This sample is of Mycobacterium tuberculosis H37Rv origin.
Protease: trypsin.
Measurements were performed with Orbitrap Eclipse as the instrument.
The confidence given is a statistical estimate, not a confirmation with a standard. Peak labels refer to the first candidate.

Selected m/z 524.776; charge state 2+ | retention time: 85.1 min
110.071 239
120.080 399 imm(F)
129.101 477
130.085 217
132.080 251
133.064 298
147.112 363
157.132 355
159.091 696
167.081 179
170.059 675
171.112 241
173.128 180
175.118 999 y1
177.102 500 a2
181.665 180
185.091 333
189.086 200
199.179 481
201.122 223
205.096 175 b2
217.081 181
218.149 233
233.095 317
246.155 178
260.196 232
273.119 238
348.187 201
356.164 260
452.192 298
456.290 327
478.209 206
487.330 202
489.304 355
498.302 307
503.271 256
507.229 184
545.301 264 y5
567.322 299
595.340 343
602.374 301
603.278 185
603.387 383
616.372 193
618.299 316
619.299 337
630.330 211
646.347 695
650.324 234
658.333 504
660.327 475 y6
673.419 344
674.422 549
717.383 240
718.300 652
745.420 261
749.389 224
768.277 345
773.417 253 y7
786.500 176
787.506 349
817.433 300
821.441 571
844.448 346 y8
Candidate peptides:
1. GFALDADALR: 99%
PTMs: none | Molecular formula: C46H73N13O15 | Share of listed intensity explained: 16% | Bond coverage: 5 of 9 | Protein match: Probable N-succinyldiaminopimelate aminotransferase DapC (dapC, P9WPZ5) | Residues: 144-153 | Organism: Mycobacterium tuberculosis